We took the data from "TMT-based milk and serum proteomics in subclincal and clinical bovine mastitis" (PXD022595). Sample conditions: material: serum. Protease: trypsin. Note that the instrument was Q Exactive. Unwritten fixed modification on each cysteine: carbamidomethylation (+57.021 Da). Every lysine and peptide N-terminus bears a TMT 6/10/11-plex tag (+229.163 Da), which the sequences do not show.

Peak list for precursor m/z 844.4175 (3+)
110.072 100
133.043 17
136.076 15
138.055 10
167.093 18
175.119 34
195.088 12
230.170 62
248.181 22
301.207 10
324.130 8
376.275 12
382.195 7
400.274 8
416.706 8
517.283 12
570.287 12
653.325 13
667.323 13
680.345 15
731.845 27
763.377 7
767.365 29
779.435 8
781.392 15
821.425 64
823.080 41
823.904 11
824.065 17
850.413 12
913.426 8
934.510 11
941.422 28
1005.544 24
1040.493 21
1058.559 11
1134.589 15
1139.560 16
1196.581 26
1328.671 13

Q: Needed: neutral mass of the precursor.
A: Multiplying (m/z − 1.00728) by 3 gives a neutral mass of 2530.231 Da.

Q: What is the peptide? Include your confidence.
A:
  GETYTCVVGHEALPHM[Oxidation]VTER - strong, 90%

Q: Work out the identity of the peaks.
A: imm. H (110.072); imm. C(cam) (133.043); imm. Y (136.076); internal-GH-CO (167.093); y1 (175.119); internal-GH (195.088); whole tag (230.170); internal-GHE (324.130); b3 (517.283); b10^2+ (667.323); b4 (680.345); b11^2+ (731.845); b5-H2O (763.377); b12^2+ (767.365); b5 (781.392); y7-CH4SO (821.425); precursor-CH4SO^3+ (823.080); b13^2+ (823.904); a6 (913.426); y8-CH4SO (934.510); b6 (941.422); y9-CH4SO (1005.544); b7 (1040.493); y10-CH4SO (1134.589); b8 (1139.560); b9 (1196.581); y12-CH4SO (1328.671)

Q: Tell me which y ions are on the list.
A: y1.